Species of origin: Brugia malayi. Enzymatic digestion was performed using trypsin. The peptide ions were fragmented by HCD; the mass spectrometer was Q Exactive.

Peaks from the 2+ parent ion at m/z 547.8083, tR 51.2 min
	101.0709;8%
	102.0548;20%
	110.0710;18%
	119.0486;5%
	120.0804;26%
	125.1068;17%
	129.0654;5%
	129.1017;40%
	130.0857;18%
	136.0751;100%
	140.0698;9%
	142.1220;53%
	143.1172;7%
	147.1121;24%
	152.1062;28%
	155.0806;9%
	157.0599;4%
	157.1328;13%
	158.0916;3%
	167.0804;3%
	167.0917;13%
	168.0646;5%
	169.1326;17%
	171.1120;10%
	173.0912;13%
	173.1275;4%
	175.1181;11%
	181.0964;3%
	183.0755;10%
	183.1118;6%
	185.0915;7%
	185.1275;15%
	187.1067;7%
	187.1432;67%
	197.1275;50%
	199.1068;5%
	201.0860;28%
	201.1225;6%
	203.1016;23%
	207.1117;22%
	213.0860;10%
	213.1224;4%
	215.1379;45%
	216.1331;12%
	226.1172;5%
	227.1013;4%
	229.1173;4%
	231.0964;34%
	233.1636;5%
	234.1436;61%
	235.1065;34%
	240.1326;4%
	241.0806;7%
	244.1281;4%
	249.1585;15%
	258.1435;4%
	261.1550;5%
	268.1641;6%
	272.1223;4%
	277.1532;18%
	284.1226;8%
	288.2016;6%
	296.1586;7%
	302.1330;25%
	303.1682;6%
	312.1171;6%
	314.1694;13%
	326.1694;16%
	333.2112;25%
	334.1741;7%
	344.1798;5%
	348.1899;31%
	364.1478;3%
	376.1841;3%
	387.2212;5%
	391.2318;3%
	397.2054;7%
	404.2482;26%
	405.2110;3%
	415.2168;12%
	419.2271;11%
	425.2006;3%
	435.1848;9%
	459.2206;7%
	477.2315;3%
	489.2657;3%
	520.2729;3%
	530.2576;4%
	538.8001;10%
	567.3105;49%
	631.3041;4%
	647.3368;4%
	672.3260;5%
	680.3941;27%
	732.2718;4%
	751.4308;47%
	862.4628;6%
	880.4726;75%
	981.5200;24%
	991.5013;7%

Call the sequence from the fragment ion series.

For the precursor at m/z 547.8083 in charge state 2+, the neutral mass is 1093.602 Da.

y series read C-terminus first; origin at water plus a proton (19.018):
y1 147.1121: +128.0943 = K
y2 234.1436: +87.0315 = S
y3 333.2112: +99.0676 = V
y4 404.2482: +71.0370 = A
y5 567.3105: +163.0623 = Y
y6 680.3941: +113.0836 = L/I
y7 751.4308: +71.0367 = A
y8 880.4726: +129.0418 = E
y9 981.5200: +101.0474 = T
Last y ion to MH+: 113.09 = L/I

b series, reading in from the N-terminus, initial value a proton (1.007):
b2 215.1379: +214.1306 = a mass that would fit L/I + T
b3 344.1798: +129.0419 = E
b4 415.2168: +71.0370 = A

The matched sequence, LTEAIYAVSK, has a theoretical mass of 1093.602 Da. The steps do not tell L from I, so the letters chosen there are not shown by the ladders.

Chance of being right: 0.99
Assigned peaks: 147.1121: y1 +K, 234.1436: y2 +S, 333.2112: y3 +V, 404.2482: y4 +A, 567.3105: y5 +Y, 680.3941: y6 +I, 751.4308: y7 +A, 880.4726: y8 +E, 981.5200: y9 +T, 215.1379: b2 +LT, 344.1798: b3 +E, 415.2168: b4 +A, 129.1017: y1-H2O, 130.0857: y1-NH3, 216.1331: y2-H2O, 387.2212: y4-NH3, 862.4628: y8-H2O, 197.1275: b2-H2O, 326.1694: b3-H2O, 397.2054: b4-H2O, 187.1432: a2, 538.8001: prec-H2O++, 143.1172: AV-CO internal, 157.1328: AI-CO internal, 171.1120: AV internal, 173.0912: EA-CO internal, 183.0755: EA-H2O internal, 185.1275: AI internal, 187.1067: VS internal, 201.0860: EA internal, 203.1016: TE-CO internal, 207.1117: YA-CO internal, 213.0860: TE-H2O internal, 231.0964: TE internal, 235.1065: YA internal, 240.1326: AVS-H2O internal, 249.1585: IY-CO internal, 258.1435: AVS internal, 277.1532: IY internal, 284.1226: TEA-H2O internal, 296.1586: EAI-H2O internal, 302.1330: TEA internal, 314.1694: EAI internal, 334.1741: YAV internal, 348.1899: AIY internal, 419.2271: AIYA internal, 477.2315: EAIY internal, 102.0548: immonium E, 136.0751: immonium Y